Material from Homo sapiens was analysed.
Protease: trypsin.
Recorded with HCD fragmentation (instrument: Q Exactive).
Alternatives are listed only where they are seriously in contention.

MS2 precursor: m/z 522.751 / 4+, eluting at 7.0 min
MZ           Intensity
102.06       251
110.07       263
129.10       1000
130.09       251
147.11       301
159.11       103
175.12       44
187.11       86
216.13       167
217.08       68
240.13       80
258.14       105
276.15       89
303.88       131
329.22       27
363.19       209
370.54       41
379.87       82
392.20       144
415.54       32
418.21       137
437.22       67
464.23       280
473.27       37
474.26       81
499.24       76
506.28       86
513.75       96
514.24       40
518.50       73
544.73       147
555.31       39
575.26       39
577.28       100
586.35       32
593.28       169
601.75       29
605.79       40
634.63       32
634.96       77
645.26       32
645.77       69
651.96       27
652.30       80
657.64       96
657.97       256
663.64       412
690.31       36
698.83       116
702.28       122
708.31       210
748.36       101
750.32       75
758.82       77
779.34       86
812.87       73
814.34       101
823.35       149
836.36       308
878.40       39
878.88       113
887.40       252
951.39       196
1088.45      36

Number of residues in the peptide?
Its length is 19 residues.

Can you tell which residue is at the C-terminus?
K = lysine.

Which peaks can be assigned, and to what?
{"147.11": "y1 +K", "276.15": "y2 +E", "363.19": "y3 +S", "464.23": "y4 +T", "593.28": "y5 +E", "708.31": "y6 +D", "779.34": "y7 +A", "836.36": "y8 +G", "951.39": "y9 +D", "1088.45": "y10 +H", "544.73": "y10++", "601.75": "y11++ +N", "645.26": "y12++ +S", "702.28": "y13++ +N", "758.82": "y14++ +L", "823.35": "y15++ +E", "887.40": "y16++ +K", "634.63": "y17+++ +K", "663.64": "y18+++ +S", "187.11": "b2 +VS", "379.87": "b10+++", "418.21": "b11+++ +D", "437.22": "b12+++ +G", "748.36": "b14++ +AD", "499.24": "b14+++", "812.87": "b15++ +E", "129.10": "y1-H2O", "130.09": "y1-NH3", "258.14": "y2-H2O", "575.26": "y5-H2O", "750.32": "y14-NH3++", "814.34": "y15-H2O++", "878.40": "y16-H2O++", "878.88": "y16-NH3++", "555.31": "b5-NH3", "159.11": "a2", "518.50": "precursor-NH3++++", "216.13": "int(SK)", "217.08": "int(SE)", "473.27": "int(SKKE)", "102.06": "immonium E", "110.07": "immonium H"}

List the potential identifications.
VSKKELNSNHDGADETSEK
Assignment confidence: 0.99

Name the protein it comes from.
Isoform 2 of Protein SET (SET, Q01105-2), residues 8 to 26.